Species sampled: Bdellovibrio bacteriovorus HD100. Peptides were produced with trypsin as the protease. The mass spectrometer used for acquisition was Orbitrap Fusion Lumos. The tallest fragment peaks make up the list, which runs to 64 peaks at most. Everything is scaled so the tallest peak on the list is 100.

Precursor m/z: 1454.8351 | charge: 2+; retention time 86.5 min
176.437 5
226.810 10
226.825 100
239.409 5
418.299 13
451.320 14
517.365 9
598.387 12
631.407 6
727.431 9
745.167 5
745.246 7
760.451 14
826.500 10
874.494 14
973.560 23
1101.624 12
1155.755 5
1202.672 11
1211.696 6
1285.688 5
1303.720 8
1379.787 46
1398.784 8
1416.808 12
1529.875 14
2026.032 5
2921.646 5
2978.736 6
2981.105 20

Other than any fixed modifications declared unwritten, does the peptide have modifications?
Yes (a TMTpro tag on the N-terminus and a TMTpro tag on K22).

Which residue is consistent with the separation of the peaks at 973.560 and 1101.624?
That is a gap of 128.064, so it matches glutamine (Q) (residue mass 128.059).

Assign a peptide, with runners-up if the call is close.
1. (+304.21)-LVNENVQTTLIPAGGSAIVEFK(+304.21) - 99%

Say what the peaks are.
418.299 = b1, 451.320 = y1, 517.365 = b2, 598.387 = y2, 631.407 = b3, 727.431 = y3, 760.451 = b4, 826.500 = y4, 874.494 = b5, 973.560 = b6, 1101.624 = b7, 1202.672 = b8, 1211.696 = y9, 1303.720 = b9, 1379.787 = y11, 1398.784 = b10-18, 1416.808 = b10, 1529.875 = b11

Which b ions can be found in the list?
b1, b2, b3, b4, b5, b6, b7, b8, b9, b10 and b11.